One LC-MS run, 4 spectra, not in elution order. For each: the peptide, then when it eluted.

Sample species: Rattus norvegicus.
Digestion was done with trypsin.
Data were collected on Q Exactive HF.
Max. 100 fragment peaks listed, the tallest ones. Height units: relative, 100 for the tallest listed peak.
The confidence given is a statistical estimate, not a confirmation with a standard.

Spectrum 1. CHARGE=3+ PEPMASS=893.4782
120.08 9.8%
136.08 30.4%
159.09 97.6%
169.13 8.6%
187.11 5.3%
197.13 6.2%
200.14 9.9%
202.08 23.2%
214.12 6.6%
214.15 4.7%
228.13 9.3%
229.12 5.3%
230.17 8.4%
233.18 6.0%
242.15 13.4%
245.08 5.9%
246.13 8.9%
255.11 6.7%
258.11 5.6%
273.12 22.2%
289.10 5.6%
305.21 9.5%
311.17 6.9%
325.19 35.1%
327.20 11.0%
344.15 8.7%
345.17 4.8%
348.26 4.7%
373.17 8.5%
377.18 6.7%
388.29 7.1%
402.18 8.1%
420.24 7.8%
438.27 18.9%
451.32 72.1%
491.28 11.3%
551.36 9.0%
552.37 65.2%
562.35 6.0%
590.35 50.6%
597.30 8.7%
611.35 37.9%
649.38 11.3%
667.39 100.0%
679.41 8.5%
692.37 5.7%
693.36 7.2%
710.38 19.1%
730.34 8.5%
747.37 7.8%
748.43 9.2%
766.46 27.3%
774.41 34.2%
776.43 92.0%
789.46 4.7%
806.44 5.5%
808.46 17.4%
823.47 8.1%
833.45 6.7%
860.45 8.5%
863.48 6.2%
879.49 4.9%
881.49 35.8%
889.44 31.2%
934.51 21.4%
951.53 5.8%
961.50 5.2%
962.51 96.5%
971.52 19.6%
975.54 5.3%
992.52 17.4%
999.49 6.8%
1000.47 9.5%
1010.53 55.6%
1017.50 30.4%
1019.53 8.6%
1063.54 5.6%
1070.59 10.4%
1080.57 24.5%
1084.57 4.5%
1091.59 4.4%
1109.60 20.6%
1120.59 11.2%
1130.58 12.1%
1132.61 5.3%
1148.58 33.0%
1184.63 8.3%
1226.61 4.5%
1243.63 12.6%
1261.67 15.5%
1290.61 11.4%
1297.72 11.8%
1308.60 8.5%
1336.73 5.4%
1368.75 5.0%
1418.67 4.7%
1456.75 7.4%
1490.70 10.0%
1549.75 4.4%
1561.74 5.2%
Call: NSAPVQILQEYVNLVEDVDTK[+304.2071] (confident)
Annotation: 451.32 is y1, 552.37 is y2, 667.39 is y3, 766.46 is y4, 881.49 is y5, 1010.53 is y6, 1109.60 is y7, 1336.73 is y9, 202.08 is b2, 273.12 is b3, 597.30 is b6, 710.38 is b7, 823.47 is b8, 951.53 is b9, 1080.57 is b10, 1243.63 is b11, 1456.75 is b13, 649.38 is y3-H2O, 863.48 is y5-H2O, 992.52 is y6-H2O, 1091.59 is y7-H2O, 255.11 is b3-H2O, 692.37 is b7-H2O, 693.36 is b7-NH3, 806.44 is b8-NH3, 1063.54 is b10-NH3, 1226.61 is b11-NH3, 325.19 is int. PVQ, 327.20 is int. VNL, 344.15 is int. VED, 377.18 is int. YVN, 438.27 is int. PVQI, 551.36 is int. PVQIL, 679.41 is int. PVQILQ, 136.08 is imm Y, 305.21 is tag ion
Retention time: 104.8 min

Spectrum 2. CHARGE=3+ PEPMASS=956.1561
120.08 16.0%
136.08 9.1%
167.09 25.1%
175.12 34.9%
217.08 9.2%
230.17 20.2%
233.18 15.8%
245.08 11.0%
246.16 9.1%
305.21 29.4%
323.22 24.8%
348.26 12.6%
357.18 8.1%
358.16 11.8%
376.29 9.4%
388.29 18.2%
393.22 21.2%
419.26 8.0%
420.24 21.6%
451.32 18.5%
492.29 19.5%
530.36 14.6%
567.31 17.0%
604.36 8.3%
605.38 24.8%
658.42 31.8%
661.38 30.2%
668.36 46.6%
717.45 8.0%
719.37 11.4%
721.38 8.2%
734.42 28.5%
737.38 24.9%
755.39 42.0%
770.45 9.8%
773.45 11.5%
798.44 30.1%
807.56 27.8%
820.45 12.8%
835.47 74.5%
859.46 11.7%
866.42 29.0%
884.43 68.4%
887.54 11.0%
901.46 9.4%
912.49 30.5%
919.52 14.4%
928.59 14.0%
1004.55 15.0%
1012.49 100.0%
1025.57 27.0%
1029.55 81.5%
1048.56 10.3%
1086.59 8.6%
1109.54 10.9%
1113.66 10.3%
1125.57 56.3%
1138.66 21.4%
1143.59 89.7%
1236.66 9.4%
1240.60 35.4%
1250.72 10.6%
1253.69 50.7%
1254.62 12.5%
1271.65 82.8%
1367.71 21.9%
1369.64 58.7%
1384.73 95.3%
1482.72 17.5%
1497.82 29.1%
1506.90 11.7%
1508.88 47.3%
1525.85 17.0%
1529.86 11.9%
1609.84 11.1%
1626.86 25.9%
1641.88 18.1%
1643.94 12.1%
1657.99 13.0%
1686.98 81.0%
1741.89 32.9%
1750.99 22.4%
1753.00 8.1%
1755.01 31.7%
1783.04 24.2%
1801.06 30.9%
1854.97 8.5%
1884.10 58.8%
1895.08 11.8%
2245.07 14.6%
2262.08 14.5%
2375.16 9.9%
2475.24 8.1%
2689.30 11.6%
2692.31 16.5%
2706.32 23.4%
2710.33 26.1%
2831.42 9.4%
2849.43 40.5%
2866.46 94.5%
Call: [+304.2071]-DFTSEQIDEILQNH[+57.0215]TEIVFAR (probable)
Annotation: 175.12 is y1, 246.16 is y2, 393.22 is y3, 492.29 is y4, 605.38 is y5, 734.42 is y6, 835.47 is y7, 1029.55 is y8, 1143.59 is y9, 1271.65 is y10, 1384.73 is y11, 1497.82 is y12, 1626.86 is y13, 1741.89 is y14, 1854.97 is y15, 420.24 is b1, 567.31 is b2, 668.36 is b3, 755.39 is b4, 884.43 is b5, 1012.49 is b6, 1125.57 is b7, 1240.60 is b8, 1369.64 is b9, 1482.72 is b10, 2262.08 is b16, 2375.16 is b17, 1254.62 is y10-NH3, 1367.71 is y11-NH3, 1609.84 is y13-NH3, 737.38 is b4-H2O, 866.42 is b5-H2O, 2245.07 is b16-NH3, 2866.46 is precursor, 217.08 is int. SE, 245.08 is int. DE, 357.18 is int. QID, 358.16 is int. IDE, 120.08 is imm F, 305.21 is tag ion
Retention time: 89.4 min

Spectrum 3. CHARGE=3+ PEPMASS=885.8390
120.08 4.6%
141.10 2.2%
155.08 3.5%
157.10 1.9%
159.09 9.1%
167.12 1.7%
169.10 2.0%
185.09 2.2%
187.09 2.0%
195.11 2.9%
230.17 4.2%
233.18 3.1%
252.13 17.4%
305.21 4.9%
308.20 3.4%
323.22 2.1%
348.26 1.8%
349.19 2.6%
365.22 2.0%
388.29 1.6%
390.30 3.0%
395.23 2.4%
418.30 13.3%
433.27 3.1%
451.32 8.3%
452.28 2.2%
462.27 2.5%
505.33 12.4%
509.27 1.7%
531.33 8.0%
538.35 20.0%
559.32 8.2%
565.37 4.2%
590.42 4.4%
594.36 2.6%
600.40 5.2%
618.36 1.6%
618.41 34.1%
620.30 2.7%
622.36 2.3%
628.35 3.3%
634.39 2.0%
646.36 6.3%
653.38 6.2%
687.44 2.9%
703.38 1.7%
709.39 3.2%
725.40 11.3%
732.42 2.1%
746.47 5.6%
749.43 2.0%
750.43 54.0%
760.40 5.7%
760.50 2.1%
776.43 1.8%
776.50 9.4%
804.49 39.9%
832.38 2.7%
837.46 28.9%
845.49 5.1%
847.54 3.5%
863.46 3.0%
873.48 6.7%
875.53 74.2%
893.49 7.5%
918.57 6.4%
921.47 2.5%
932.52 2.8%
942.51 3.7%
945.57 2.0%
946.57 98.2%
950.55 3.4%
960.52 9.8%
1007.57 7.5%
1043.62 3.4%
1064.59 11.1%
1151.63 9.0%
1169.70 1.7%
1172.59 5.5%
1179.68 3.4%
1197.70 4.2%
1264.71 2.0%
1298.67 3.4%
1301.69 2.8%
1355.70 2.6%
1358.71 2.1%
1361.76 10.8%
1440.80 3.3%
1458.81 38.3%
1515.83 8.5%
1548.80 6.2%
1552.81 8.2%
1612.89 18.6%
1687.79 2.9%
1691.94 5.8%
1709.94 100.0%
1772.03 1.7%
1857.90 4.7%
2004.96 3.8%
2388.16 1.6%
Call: [+304.2071]-LSLWAAPPGPPLSGGLSPDSK[+304.2071] (confident)
Annotation: 451.32 is y1, 538.35 is y2, 653.38 is y3, 750.43 is y4, 837.46 is y5, 950.55 is y6, 1007.57 is y7, 1064.59 is y8, 1151.63 is y9, 1264.71 is y10, 1361.76 is y11, 1458.81 is y12, 1515.83 is y13, 1612.89 is y14, 1709.94 is y15, 418.30 is b1, 505.33 is b2, 618.41 is b3, 804.49 is b4, 875.53 is b5, 946.57 is b6, 1043.62 is b7, 1197.70 is b9, 732.42 is y4-H2O, 1440.80 is y12-H2O, 1691.94 is y15-H2O, 600.40 is b3-H2O, 1179.68 is b9-H2O, 390.30 is a1, 590.42 is a3, 776.50 is a4, 847.54 is a5, 918.57 is a6, 1169.70 is a9, 141.10 is int. AP-CO, 155.08 is int. PG, 157.10 is int. SP-CO, 167.12 is int. PP-CO, 169.10 is int. AP, 185.09 is int. SP, 195.11 is int. PP, 252.13 is int. PPG, 308.20 is int. PPL, 349.19 is int. PPGP, 395.23 is int. PPLS, 462.27 is int. PGPPL, 509.27 is int. PPLSGG, 559.32 is int. PPGPPL, 159.09 is imm W, 305.21 is tag ion
Retention time: 94.2 min

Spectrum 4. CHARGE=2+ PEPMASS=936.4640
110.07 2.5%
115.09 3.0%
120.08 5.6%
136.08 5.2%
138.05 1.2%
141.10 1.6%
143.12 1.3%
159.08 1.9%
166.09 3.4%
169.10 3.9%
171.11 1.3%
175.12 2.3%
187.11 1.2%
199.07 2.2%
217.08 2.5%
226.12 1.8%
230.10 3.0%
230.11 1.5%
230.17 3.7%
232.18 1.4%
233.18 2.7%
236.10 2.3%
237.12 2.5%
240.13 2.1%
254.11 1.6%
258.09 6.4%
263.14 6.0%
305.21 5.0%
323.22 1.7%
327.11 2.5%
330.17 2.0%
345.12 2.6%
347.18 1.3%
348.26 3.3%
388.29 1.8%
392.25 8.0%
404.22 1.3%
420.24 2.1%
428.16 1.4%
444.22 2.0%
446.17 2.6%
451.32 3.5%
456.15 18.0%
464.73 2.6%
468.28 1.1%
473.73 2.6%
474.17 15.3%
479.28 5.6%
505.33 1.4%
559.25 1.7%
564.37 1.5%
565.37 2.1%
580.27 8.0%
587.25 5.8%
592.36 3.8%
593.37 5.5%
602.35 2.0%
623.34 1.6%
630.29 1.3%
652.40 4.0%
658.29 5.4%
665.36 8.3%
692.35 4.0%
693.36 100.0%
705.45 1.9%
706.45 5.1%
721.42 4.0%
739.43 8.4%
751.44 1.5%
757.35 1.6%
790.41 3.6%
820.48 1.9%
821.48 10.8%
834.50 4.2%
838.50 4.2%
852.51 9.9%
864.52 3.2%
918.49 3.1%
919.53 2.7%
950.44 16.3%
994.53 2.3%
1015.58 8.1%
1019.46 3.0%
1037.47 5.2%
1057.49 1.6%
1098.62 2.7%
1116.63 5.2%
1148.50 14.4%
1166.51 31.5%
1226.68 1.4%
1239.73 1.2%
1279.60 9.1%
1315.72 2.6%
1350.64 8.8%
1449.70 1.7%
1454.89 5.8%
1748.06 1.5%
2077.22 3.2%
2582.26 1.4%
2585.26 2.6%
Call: [+304.2071]-DC[+57.0215]IPC[+57.0215]SELAVVSAF (confident)
Annotation: 166.09 is y1, 237.12 is y2, 420.24 is b1, 580.27 is b2, 693.36 is b3, 790.41 is b4, 950.44 is b5, 1037.47 is b6, 1166.51 is b7, 1279.60 is b8, 1350.64 is b9, 1449.70 is b10, 1019.46 is b6-H2O, 1148.50 is b7-H2O, 392.25 is a1, 665.36 is a3, 143.12 is int. AV-CO, 159.08 is int. SA, 169.10 is int. VS-H2O, 171.11 is int. AV, 187.11 is int. VS, 199.07 is int. SE-H2O, 217.08 is int. SE, 230.10 is int. PC[+57.0215]-CO, 258.09 is int. PC[+57.0215], 327.11 is int. PC[+57.0215]S-H2O, 330.17 is int. SEL, 345.12 is int. PC[+57.0215]S, 474.17 is int. PC[+57.0215]SE, 587.25 is int. PC[+57.0215]SEL, 658.29 is int. PC[+57.0215]SELA, 120.08 is imm F, 305.21 is tag ion
Retention time: 99.8 min